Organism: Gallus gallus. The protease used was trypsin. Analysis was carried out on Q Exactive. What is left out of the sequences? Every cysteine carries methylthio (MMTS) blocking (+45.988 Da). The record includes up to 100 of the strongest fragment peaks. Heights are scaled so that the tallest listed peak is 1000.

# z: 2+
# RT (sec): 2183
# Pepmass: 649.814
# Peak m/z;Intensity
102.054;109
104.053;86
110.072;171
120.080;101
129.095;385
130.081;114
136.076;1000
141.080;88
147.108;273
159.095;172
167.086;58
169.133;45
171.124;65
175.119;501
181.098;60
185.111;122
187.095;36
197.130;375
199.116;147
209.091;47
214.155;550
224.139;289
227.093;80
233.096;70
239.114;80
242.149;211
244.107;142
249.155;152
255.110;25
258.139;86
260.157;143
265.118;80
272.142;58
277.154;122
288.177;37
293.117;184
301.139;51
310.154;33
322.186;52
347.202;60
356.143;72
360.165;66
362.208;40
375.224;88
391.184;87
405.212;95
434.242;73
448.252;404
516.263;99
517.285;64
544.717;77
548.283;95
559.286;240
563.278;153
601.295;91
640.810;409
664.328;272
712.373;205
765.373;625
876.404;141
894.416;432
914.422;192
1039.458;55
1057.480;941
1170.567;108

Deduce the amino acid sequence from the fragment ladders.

Neutral mass 1297.613 Da (precursor m/z 649.814, 2+).

y ladder (C-terminus first), start = water + proton (19.018):
y1 175.119: +156.101 = R
y3 347.202: +172.083 = a gap (could be A + T, in either order)
y4 448.252: +101.050 = T
y5 563.278: +115.026 = D
y6 664.328: +101.050 = T
y7 765.373: +101.045 = T
y8 894.416: +129.043 = E
y9 1057.480: +163.064 = Y
y10 1170.567: +113.087 = L/I
Gap from the last y ion to MH+: 128.05 = Q

With a proton (1.007) as the starting point, the b ladder from the N-terminus reads:
b2 242.149: +241.142 = a gap (could be L/I + Q, in either order)
b3 405.212: +163.063 = Y

Partial sequence: QLYETTDT[172.083 Da]R. L = Leu or Ile.

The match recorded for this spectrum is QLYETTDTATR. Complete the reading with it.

Gap 172.083 -> AT (172.085)
The peptide's calculated mass is 1297.615 Da.

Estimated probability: 99%
Ions assigned: imm(E) at 102.054 | imm(Y) at 136.076 | y1 at 175.119 | a2 at 214.155 | b2-H2O at 224.139 | b2 at 242.149 | int(LY) at 277.154 | y3 at 347.202 | b3 at 405.212 | y4 at 448.252 | y5 at 563.278 | precursor-H2O++ at 640.810 | y6 at 664.328 | y7 at 765.373 | y8-H2O at 876.404 | y8 at 894.416 | y9-H2O at 1039.458 | y9 at 1057.480 | y10 at 1170.567